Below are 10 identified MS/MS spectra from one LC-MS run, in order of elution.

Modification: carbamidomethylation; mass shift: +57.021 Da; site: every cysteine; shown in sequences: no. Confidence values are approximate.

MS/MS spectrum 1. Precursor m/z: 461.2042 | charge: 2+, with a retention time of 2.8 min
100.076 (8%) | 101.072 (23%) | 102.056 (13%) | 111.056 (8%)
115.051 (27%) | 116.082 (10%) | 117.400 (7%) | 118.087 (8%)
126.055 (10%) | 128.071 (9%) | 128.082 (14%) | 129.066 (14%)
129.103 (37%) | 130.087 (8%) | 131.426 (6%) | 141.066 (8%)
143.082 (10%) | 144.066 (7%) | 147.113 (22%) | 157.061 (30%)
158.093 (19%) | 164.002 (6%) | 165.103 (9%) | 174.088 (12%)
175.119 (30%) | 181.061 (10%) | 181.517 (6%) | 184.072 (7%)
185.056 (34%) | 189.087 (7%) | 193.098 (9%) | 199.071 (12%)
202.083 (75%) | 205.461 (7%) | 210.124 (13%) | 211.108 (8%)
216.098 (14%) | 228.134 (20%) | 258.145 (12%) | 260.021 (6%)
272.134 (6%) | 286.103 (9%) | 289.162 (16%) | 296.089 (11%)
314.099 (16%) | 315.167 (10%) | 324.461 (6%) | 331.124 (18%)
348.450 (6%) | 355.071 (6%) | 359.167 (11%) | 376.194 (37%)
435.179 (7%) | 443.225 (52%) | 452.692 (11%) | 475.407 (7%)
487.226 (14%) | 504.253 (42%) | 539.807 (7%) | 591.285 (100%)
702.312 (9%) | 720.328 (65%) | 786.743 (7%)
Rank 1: SNESQSNR - near certain
Molecular formula: C33H56N14O17
Precursor error: -1.0 ppm
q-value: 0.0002
Peak identities: 175.119 y1, 289.162 y2, 376.194 y3, 504.253 y4, 591.285 y5, 720.328 y6, 202.083 b2, 331.124 b3, 158.093 y1-NH3, 272.134 y2-NH3, 359.167 y3-NH3, 487.226 y4-NH3, 702.312 y6-H2O, 184.072 b2-H2O, 185.056 b2-NH3, 314.099 b3-NH3, 174.088 a2, 452.692 parent-NH3++, 216.098 int. SQ, 101.072 Q immonium, 102.056 E immonium

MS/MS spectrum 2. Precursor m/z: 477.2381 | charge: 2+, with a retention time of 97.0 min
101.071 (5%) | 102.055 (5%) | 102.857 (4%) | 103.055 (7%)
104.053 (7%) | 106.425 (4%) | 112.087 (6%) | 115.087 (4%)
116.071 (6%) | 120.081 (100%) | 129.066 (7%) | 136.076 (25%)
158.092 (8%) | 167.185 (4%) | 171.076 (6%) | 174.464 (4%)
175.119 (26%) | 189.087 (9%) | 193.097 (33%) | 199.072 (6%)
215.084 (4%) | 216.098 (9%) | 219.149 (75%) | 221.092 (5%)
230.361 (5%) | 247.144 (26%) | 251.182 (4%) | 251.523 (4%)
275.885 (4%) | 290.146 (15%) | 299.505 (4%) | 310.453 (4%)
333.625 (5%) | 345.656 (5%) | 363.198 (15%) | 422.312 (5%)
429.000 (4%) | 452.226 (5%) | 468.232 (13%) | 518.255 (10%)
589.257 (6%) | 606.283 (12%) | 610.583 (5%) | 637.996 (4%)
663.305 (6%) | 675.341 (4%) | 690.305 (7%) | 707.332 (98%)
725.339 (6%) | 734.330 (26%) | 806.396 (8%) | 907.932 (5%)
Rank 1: FVTNESTR - near certain
Molecular formula: C40H64N12O15
Precursor error: +0.2 ppm
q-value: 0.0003
Peak identities: 175.119 y1, 363.198 y3, 606.283 y5, 707.332 y6, 806.396 y7, 247.144 b2, 158.092 y1-NH3, 589.257 y5-NH3, 690.305 y6-NH3, 345.656 y6-NH3++, 219.149 a2, 468.232 parent-H2O++, 171.076 int. ST-H2O, 189.087 int. ST, 216.098 int. TN, 102.055 E immonium, 112.087 R-NH3 immonium, 120.081 F immonium

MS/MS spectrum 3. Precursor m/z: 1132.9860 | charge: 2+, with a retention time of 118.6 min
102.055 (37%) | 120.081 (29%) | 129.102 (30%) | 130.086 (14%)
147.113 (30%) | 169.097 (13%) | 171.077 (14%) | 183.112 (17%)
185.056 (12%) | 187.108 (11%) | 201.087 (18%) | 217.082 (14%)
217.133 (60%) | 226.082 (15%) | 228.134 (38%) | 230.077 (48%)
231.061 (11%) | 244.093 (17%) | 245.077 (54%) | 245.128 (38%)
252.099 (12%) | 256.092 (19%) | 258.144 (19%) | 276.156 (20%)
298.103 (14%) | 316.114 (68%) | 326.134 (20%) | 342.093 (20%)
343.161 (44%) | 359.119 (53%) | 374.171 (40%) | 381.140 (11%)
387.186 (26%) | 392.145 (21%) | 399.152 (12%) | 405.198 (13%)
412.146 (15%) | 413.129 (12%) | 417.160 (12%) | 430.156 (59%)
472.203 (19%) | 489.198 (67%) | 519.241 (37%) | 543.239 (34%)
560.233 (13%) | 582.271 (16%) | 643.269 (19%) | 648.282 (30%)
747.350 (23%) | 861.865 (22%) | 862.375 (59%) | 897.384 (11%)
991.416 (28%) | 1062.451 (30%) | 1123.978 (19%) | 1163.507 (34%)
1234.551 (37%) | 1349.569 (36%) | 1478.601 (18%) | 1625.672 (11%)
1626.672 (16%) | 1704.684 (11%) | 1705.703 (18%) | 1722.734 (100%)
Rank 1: INDEAPFEDATAEDVENEEK - near certain
Molecular formula: C94H141N23O42
Precursor error: -1.3 ppm
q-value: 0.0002
Peak identities: 147.113 y1, 276.156 y2, 405.198 y3, 519.241 y4, 648.282 y5, 747.350 y6, 862.375 y7, 991.416 y8, 1062.451 y9, 1163.507 y10, 1234.551 y11, 1349.569 y12, 1478.601 y13, 1625.672 y14, 1722.734 y15, 861.865 y15++, 897.384 y16++, 228.134 b2, 343.161 b3, 472.203 b4, 543.239 b5, 129.102 y1-H2O, 130.086 y1-NH3, 258.144 y2-H2O, 387.186 y3-H2O, 1705.703 y15-NH3, 326.134 b3-NH3, 1123.978 parent-H2O++, 169.097 int. AP, 201.087 int. EA, 217.082 int. DE-CO, 217.133 int. PF-CO, 226.082 int. EN-H2O, 230.077 int. ND, 244.093 int. EN, 245.077 int. DE, 245.128 int. PF, 298.103 int. DEA-H2O, 316.114 int. DEA, 359.119 int. NDE, 374.171 int. PFE, 392.145 int. FED, 417.160 int. EDAT, 430.156 int. NDEA, 489.198 int. PFED, 560.233 int. PFEDA, 102.055 E immonium, 120.081 F immonium, 1626.672 y14 M+1

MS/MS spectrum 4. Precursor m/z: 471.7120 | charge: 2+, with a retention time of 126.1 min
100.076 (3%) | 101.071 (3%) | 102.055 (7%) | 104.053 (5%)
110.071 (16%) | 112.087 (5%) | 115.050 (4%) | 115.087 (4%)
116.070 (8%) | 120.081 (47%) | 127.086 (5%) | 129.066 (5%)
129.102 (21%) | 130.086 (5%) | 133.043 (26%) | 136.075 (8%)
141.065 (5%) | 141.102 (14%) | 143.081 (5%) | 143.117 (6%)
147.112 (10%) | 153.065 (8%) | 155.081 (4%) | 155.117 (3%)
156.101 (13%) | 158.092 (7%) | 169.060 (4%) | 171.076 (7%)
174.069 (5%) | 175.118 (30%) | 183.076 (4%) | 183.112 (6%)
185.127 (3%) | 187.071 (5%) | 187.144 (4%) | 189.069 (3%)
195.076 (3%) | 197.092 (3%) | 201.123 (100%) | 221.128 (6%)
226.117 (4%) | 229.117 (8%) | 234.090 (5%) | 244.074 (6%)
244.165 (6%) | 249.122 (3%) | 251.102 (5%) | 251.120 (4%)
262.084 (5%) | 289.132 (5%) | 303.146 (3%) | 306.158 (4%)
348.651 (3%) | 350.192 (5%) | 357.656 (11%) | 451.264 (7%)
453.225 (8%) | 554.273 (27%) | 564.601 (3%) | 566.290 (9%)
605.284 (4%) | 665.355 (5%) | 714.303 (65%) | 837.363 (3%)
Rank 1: DICTFMR - near certain
Molecular formula: C39H63N11O12S2
Precursor error: -0.5 ppm
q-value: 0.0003
Peak identities: 175.118 y1, 306.158 y2, 453.225 y3, 554.273 y4, 714.303 y5, 357.656 y5++, 229.117 b2, 158.092 y1-NH3, 289.132 y2-NH3, 348.651 y5-H2O++, 201.123 a2, 221.128 int. TF-CO, 234.090 int. CT-CO, 244.074 int. CT-H2O, 249.122 int. TF, 262.084 int. CT, 104.053 M immonium, 112.087 R-NH3 immonium, 120.081 F immonium, 133.043 C(cam) immonium

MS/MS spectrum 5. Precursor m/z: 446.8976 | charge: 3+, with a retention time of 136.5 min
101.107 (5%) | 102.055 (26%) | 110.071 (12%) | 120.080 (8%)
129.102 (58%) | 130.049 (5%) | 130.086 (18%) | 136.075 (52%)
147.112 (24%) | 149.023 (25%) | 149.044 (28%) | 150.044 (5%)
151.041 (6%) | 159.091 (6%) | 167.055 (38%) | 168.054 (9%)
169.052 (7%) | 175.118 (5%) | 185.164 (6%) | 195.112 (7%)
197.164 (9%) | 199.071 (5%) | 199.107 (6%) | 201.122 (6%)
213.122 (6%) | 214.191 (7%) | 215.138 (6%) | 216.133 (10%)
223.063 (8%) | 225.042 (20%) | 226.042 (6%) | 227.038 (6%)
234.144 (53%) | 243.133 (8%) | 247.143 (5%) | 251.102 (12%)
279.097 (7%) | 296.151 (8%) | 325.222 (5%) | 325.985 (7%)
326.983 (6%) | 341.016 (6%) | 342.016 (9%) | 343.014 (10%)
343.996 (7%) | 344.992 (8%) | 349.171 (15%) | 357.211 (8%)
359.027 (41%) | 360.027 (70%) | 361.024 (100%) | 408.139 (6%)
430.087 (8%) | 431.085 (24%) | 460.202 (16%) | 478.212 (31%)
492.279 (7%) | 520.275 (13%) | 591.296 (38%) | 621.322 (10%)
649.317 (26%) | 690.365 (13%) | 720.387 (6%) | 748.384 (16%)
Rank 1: KIDYEVIEDSK - near certain
Molecular formula: C59H95N13O22
Precursor error: -0.4 ppm
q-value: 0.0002
Peak identities: 147.112 y1, 234.144 y2, 349.171 y3, 478.212 y4, 591.296 y5, 296.151 y5++, 690.365 y6, 357.211 b3, 520.275 b4, 649.317 b5, 748.384 b6, 129.102 y1-H2O, 130.086 y1-NH3, 216.133 y2-H2O, 460.202 y4-H2O, 101.107 a1, 214.191 a2, 492.279 a4, 621.322 a5, 720.387 a6, 408.139 int. DYE, 102.055 E immonium, 136.075 Y immonium

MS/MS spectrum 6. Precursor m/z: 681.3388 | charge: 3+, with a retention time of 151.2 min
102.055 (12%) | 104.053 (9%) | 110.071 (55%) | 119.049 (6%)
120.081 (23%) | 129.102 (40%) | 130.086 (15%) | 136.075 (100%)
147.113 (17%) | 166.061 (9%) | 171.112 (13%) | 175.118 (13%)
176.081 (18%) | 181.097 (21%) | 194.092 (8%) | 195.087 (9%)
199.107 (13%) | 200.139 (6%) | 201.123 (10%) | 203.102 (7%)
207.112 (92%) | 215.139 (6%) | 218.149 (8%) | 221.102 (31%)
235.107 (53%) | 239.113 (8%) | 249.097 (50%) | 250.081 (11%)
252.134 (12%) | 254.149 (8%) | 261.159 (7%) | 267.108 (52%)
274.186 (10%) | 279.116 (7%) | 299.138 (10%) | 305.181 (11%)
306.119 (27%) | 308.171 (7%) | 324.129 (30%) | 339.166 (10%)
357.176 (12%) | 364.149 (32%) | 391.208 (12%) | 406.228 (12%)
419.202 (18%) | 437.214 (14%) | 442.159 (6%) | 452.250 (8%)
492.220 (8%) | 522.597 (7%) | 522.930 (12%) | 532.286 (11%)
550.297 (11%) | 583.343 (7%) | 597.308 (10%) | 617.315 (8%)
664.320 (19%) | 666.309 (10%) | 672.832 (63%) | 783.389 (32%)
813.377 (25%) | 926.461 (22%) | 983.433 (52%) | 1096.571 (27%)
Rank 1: AYELPTASLLPCEHGEVR - very likely
Molecular formula: C89H140N24O29S
Precursor error: +0.3 ppm
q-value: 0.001
Peak identities: 175.118 y1, 274.186 y2, 597.308 y5, 983.433 y8, 492.220 y8++, 783.389 y14++, 235.107 b2, 364.149 b3, 207.112 a2, 357.176 int. PTAS, 583.343 int. PTASLL, 102.055 E immonium, 110.071 H immonium, 136.075 Y immonium
Likely also present: EHGLIFMETSAK (2+), giving 147.113 y1, 218.149 y2, 267.108 b2, 305.181 y3, 324.129 b3, 406.228 y4, 437.214 b4, 550.297 b5, 666.309 y6, 813.377 y7, 926.461 y8, 1096.571 y10

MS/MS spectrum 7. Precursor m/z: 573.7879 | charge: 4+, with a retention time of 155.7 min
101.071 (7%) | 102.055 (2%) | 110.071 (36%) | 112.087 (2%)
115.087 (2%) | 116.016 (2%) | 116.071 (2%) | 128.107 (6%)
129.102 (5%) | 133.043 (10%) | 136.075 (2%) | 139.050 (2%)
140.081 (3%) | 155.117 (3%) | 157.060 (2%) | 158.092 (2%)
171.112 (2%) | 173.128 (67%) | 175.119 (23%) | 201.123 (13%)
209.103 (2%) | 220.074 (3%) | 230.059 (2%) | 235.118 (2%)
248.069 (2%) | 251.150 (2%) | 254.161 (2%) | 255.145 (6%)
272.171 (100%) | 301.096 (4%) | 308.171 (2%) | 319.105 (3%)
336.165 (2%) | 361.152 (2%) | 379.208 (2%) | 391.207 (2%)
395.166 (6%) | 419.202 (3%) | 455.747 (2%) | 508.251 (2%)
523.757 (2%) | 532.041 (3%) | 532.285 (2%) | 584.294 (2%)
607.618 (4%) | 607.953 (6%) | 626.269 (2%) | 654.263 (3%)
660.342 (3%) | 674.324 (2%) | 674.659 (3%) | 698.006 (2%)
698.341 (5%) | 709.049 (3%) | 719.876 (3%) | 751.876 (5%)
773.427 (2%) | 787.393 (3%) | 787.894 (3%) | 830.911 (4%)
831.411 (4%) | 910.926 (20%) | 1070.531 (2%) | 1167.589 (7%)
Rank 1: TVCSAPTHPPSHLQLHAADPR - very likely
Molecular formula: C98H154N32O30S
Precursor error: -0.2 ppm
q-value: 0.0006
Peak identities: 175.119 y1, 272.171 y2, 719.876 y13++, 698.006 y19+++, 523.757 y19++++, 201.123 b2, 361.152 b3, 674.324 b19+++, 158.092 y1-NH3, 254.161 y2-H2O, 255.145 y2-NH3, 173.128 a2, 209.103 int. HA, 220.074 int. CS-CO, 230.059 int. CS-H2O, 235.118 int. HP, 248.069 int. CS, 251.150 int. HL, 301.096 int. CSA-H2O, 319.105 int. CSA, 336.165 int. PTH, 379.208 int. HLQ, 395.166 int. HAAD, 419.202 int. HPPS, 532.285 int. PPSHL, 660.342 int. PPSHLQ, 101.071 Q immonium, 110.071 H immonium, 112.087 R-NH3 immonium, 133.043 C(cam) immonium, 674.659 b19+++ M+1, 698.341 y19+++ M+1

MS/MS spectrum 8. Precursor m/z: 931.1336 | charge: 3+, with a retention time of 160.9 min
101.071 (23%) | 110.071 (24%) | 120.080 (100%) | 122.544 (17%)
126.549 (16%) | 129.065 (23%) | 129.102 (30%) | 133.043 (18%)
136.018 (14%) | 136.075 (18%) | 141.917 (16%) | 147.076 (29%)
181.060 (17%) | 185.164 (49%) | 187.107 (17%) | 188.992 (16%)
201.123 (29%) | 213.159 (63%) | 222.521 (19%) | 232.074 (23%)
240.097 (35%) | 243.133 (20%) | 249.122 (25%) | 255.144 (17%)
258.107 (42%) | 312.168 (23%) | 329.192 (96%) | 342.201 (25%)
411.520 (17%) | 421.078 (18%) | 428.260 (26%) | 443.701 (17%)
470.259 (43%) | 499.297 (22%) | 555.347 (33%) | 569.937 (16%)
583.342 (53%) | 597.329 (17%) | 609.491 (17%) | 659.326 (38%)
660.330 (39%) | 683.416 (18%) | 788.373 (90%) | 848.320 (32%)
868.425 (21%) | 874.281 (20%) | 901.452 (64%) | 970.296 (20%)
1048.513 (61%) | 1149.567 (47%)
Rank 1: VIEQIVSSNDTDIDLTFIECAVGPR - near certain
Molecular formula: C120H195N31O43S
Precursor error: +1.6 ppm
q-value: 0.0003
Peak identities: 329.192 y3, 428.260 y4, 499.297 y5, 659.326 y6, 788.373 y7, 901.452 y8, 1048.513 y9, 1149.567 y10, 213.159 b2, 342.201 b3, 470.259 b4, 583.342 b5, 255.144 y2-NH3, 312.168 y3-NH3, 185.164 a2, 555.347 a5, 187.107 int. VS, 232.074 int. CA, 240.097 int. EQ-H2O, 243.133 int. IE, 249.122 int. TF, 258.107 int. EQ, 101.071 Q immonium, 120.080 F immonium, 133.043 C(cam) immonium

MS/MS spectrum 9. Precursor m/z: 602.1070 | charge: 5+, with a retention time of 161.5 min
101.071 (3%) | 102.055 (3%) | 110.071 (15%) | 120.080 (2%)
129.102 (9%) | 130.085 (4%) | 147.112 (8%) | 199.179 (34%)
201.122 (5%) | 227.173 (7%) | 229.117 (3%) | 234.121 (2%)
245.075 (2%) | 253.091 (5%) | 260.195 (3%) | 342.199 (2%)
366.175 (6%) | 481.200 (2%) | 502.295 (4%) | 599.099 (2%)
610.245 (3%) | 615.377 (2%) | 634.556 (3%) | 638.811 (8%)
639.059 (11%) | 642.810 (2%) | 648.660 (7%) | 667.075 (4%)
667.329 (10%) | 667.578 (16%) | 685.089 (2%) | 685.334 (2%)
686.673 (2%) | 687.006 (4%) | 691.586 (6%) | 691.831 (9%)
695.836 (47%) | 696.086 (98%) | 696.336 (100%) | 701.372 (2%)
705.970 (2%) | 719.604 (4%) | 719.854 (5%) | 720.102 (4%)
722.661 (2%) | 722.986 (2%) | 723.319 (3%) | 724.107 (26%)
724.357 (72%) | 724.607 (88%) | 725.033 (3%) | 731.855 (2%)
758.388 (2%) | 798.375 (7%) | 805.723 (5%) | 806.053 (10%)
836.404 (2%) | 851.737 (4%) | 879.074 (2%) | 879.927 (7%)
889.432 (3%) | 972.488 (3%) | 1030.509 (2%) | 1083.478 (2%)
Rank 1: IIDLHDEINGKDQDNDRLSAEINQLK - very likely
Molecular formula: C126H208N38O47
Precursor error: -2.3 ppm
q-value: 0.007
Peak identities: 147.112 y1, 260.195 y2, 502.295 y4, 615.377 y5, 758.388 y13++, 879.927 y15++, 972.488 y17++, 648.660 y17+++, 686.673 y18+++, 805.723 y21+++, 227.173 b2, 342.199 b3, 836.404 b7, 129.102 y1-H2O, 130.085 y1-NH3, 199.179 a2, 101.071 Q immonium, 102.055 E immonium, 110.071 H immonium, 687.006 y18+++ M+1, 806.053 y21+++ M+1

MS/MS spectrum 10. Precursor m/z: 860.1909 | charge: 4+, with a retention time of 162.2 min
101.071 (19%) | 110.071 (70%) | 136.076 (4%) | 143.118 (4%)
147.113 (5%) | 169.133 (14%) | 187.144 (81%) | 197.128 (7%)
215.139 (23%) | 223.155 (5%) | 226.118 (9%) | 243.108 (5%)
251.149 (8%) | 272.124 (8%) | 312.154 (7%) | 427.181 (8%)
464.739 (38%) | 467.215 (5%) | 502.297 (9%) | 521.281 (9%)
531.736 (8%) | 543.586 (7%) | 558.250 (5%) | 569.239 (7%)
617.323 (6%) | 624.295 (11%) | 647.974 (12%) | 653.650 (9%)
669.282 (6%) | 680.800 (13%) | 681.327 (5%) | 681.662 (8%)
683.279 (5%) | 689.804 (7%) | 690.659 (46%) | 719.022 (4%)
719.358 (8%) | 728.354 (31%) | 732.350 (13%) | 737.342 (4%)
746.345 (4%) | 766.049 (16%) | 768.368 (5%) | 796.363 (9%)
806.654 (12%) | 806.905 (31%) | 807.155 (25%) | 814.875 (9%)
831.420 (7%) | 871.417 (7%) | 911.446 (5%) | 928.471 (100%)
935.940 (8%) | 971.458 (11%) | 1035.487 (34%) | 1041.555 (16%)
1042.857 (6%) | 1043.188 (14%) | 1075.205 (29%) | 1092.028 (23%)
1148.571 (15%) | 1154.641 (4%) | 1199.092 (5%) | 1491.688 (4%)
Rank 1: TLPPQMDNIHESQTLHLEAQILPVDDNQLK - very likely
Molecular formula: C149H241N41O50S
Precursor error: +1.4 ppm
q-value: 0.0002
Peak identities: 147.113 y1, 502.297 y4, 617.323 y5, 732.350 y6, 831.420 y7, 928.471 y8, 464.739 y8++, 1041.555 y9, 521.281 y9++, 1154.641 y10, 1042.857 y27+++, 1075.205 y28+++, 806.654 y28++++, 215.139 b2, 1491.688 b13, 746.345 b13++, 719.358 b19+++, 1199.092 b21++, 911.446 y8-NH3, 197.128 b2-H2O, 737.342 b13-H2O++, 187.144 a2, 223.155 int. IH-CO, 226.118 int. PQ, 243.108 int. NQ, 251.149 int. IH, 312.154 int. PVD, 427.181 int. PVDD, 569.239 int. PPQMD, 669.282 int. PVDDNQ, 683.279 int. PPQMDN, 101.071 Q immonium, 110.071 H immonium, 806.905 y28++++ M+1, 807.155 y28++++ M+2, 1043.188 y27+++ M+1

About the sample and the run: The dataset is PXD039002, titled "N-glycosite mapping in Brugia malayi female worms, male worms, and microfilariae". Species: Brugia malayi. The study maps N-linked glycosylation sites across the proteome of the filarial parasite Brugia malayi at three host stages: adult female worms, adult male worms and microfilariae. Tryptic peptides were deglycosylated with PNGase F in 18O water, either without enrichment (total) or after Fbs1-GYR enrichment of N-glycopeptides. Each stage sample was a pooled lysate analysed in technical triplicate. The sample: material: whole worms; time: adult male; treatment: PNGase F deglycosylation in 18O water; extract: total tryptic peptides (no enrichment). Proteolysis was carried out with trypsin. Spectra from Q Exactive.